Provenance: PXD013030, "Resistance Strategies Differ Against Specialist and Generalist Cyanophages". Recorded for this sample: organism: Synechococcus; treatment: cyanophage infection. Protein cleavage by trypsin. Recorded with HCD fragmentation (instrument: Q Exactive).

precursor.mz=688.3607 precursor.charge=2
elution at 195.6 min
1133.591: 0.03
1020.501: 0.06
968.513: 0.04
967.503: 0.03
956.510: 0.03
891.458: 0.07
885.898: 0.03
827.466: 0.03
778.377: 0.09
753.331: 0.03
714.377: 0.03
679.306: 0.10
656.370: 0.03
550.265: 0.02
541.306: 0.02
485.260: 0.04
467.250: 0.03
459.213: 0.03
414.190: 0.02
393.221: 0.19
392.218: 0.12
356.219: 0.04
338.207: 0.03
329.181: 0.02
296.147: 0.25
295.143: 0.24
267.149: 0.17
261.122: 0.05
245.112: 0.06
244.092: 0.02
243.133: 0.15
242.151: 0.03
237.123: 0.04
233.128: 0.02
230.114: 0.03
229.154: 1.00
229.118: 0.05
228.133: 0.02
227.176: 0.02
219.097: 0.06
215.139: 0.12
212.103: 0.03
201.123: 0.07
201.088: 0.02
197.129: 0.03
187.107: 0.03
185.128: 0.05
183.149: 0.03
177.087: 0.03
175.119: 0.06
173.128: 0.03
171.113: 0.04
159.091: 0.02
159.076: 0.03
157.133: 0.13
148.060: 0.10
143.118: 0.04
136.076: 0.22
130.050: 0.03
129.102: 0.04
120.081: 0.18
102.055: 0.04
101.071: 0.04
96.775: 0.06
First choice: EIIELVEM[+15.9949]EVR (high)
Modified residues: oxidation on M8
Molecular formula: C59H102N14O21S
Calculated monoisotopic mass: 1374.7065 Da
Precursor error: +0.3 ppm
Share of listed intensity explained: 20%
Precursor neutral mass: 1374.707 Da
Residues the ladder does not order: E1-I2, M8-V10
Assigned peaks: {"102.055": "a1", "175.119": "y1", "215.139": "a2", "243.133": "b2", "338.207": "b3-H2O", "356.219": "b3", "467.250": "b4-H2O", "485.260": "b4", "550.265": "y4", "679.306": "y5", "714.377": "y6-CH4SO", "778.377": "y6", "827.466": "y7-CH4SO", "891.458": "y7", "956.510": "y8-CH4SO", "1020.501": "y8", "1133.591": "y9"}